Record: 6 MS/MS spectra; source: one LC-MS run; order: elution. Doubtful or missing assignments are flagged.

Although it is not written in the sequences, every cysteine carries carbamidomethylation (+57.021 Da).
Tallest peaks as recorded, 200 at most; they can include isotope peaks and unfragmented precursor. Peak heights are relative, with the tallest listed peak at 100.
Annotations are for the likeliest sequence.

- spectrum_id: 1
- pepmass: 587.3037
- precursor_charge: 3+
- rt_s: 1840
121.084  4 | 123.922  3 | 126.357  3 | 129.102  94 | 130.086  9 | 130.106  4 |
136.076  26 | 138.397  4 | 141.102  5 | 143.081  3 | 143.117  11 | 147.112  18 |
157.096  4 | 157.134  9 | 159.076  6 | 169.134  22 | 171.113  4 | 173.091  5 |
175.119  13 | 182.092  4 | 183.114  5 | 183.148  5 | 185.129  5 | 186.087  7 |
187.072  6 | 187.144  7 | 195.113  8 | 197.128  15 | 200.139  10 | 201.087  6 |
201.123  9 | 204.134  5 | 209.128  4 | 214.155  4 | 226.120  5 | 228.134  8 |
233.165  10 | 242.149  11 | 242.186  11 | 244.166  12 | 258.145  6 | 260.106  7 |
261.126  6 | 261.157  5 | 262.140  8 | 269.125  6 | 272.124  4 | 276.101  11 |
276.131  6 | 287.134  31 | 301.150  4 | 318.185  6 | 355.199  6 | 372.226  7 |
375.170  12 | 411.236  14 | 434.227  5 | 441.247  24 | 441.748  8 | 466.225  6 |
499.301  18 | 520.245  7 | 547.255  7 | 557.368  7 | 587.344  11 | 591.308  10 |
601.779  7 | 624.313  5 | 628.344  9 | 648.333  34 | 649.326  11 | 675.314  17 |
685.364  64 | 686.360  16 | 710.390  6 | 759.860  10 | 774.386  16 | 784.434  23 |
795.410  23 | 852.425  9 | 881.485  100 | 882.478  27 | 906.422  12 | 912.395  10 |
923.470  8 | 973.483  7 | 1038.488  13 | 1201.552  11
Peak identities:
147.112	y1
262.140	y2
591.308	y5
648.333	y6
795.410	y7
923.470	y8
1038.488	y9
1201.552	y10
759.860	y13 2+
242.186	b2
129.102	y1-H2O
130.086	y1-NH3
906.422	y8-NH3
372.226	b3-NH3
136.076	immonium Y
130.106	y1-H2O isotope
Peptide call: LKFGIYDQFGSNKDK - confident
Chemical formula: C81H122N20O24
Monoisotopic mass: 1758.8941 Da
Share of listed intensity explained: 27%
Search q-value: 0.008
Protein: Chaperone protein HtpG (htpG, E6MI20)

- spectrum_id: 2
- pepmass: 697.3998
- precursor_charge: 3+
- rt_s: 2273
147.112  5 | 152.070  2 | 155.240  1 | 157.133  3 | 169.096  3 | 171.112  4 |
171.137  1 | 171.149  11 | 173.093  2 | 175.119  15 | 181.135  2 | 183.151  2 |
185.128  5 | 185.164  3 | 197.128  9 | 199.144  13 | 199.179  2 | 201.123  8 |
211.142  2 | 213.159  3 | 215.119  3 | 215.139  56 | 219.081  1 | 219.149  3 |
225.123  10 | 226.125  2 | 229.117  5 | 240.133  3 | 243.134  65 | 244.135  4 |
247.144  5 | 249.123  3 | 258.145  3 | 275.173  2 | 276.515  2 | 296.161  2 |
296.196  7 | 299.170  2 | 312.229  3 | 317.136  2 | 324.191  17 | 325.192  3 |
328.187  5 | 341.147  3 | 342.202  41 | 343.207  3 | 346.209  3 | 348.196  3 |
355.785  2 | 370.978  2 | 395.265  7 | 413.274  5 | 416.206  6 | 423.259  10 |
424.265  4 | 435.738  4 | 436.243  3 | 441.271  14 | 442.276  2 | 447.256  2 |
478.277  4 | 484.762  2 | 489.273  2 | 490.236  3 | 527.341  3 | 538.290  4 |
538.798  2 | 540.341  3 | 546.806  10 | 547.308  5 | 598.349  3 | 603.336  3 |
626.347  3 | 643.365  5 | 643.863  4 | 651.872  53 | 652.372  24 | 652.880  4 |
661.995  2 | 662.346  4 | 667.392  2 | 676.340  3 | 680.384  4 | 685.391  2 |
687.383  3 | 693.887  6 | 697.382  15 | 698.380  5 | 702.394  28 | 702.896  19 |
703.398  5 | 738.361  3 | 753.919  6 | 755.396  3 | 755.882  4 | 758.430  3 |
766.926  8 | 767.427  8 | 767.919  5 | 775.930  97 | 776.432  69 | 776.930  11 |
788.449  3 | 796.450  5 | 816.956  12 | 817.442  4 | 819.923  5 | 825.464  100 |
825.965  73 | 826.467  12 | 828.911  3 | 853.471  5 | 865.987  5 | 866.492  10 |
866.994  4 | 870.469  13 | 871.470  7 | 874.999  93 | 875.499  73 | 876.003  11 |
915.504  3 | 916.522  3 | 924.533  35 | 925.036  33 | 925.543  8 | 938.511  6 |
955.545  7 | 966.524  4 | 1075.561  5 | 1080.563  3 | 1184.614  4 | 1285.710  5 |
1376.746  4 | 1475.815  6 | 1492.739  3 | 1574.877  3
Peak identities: none made
Peptide call: no reliable match

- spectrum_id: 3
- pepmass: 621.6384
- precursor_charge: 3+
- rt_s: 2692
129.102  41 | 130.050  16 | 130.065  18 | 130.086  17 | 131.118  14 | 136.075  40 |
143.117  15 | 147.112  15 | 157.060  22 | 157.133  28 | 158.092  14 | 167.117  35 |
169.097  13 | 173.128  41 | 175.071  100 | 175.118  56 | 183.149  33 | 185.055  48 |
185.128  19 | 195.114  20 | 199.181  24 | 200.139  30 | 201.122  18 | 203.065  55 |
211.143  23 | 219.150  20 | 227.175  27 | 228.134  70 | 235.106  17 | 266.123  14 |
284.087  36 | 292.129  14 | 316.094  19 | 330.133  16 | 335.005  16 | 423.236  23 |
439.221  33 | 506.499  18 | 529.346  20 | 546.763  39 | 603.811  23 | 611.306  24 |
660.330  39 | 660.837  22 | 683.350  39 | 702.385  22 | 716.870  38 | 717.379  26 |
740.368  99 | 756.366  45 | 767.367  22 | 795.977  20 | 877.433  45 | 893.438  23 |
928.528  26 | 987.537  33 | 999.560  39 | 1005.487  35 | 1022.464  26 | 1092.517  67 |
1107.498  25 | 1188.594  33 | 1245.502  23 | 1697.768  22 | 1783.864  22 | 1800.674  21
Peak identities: none made
Peptide call: unassigned

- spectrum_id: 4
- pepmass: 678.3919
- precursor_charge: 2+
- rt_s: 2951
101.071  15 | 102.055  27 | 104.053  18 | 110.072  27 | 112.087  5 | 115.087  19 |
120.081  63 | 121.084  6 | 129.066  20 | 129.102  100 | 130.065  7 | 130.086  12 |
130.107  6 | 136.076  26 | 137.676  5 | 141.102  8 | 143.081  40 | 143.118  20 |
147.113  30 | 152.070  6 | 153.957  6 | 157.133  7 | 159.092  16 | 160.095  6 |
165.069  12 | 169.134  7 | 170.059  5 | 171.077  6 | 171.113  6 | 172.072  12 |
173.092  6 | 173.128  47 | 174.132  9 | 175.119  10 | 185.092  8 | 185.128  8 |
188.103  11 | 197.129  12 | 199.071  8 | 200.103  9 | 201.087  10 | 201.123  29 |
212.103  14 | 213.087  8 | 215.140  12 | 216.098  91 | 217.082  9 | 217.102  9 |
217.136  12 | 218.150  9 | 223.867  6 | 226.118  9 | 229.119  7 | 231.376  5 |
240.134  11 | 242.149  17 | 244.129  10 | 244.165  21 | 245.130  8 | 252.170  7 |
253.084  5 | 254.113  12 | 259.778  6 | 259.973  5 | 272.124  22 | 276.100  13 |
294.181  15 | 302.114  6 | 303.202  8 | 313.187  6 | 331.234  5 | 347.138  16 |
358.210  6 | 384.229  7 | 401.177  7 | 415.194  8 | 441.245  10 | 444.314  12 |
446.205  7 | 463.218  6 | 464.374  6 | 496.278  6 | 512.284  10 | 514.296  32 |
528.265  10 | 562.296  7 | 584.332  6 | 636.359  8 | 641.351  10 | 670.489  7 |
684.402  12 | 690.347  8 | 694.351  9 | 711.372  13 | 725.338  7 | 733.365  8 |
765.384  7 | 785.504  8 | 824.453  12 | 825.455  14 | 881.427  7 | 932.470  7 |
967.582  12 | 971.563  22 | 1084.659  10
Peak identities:
147.113	y1
218.150	y2
331.234	y3
444.314	y4
670.489	y6
785.504	y7
971.563	y9
1084.659	y10
143.081	b2
272.124	b3
129.102	y1-H2O
130.086	y1-NH3
201.123	y2-NH3
254.113	b3-H2O
115.087	a2
244.129	a3
102.055	immonium E
130.107	y1-H2O isotope
Peptide call: AAEIDADIILLAK - confident
Chemical formula: C61H106N14O20
Monoisotopic mass: 1354.7708 Da
Share of listed intensity explained: 27%
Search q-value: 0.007
Protein: Uridylate kinase (pyrH, E6MF55)

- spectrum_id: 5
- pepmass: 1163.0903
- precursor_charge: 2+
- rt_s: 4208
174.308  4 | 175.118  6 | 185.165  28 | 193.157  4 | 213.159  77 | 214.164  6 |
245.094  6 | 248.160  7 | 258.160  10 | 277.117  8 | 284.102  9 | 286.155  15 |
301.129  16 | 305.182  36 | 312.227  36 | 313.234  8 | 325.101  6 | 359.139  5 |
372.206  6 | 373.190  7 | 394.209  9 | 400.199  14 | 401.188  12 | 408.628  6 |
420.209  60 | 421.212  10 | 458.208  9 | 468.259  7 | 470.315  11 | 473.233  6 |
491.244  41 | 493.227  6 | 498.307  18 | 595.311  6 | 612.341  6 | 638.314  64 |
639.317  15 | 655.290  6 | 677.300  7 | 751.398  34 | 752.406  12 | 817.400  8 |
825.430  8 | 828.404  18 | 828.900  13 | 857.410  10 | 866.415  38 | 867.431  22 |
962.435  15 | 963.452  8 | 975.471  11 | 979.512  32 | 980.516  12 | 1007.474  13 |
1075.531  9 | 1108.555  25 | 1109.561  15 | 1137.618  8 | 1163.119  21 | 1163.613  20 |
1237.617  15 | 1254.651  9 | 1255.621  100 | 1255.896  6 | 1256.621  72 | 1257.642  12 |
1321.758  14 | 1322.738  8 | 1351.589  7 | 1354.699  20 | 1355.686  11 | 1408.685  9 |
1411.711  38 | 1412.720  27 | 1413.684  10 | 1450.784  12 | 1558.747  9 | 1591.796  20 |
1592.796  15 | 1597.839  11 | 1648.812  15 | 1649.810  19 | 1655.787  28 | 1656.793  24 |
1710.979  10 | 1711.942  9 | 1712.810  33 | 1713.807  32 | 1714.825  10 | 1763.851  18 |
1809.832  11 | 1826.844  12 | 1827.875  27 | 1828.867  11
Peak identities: none made
Peptide call: no peptide assigned

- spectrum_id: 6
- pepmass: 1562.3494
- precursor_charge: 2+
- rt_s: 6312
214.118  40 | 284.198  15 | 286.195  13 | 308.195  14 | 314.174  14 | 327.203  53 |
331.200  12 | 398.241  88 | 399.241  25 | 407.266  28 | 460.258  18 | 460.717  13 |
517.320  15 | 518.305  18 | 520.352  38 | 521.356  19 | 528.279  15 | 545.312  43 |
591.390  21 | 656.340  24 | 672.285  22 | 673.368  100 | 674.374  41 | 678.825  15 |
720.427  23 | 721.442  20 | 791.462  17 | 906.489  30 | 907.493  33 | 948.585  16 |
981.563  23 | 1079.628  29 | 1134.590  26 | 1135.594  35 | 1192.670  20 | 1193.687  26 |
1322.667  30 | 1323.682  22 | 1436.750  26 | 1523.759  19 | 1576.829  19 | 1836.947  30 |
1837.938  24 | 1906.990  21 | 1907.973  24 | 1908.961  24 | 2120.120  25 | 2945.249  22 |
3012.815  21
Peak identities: none made
Peptide call: not identified

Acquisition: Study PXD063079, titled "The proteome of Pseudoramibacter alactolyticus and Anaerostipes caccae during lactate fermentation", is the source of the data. Species listed for the study: Anaerostipes caccae and Pseudoramibacter alactolyticus. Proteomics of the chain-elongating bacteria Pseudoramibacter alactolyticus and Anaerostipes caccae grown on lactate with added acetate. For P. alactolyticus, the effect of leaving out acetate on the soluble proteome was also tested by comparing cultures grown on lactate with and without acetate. Conditions of this sample: material: cells; time: mid-exponential phase. Enzymatic digestion was performed using trypsin. Fragmentation: HCD; instrument: Q Exactive.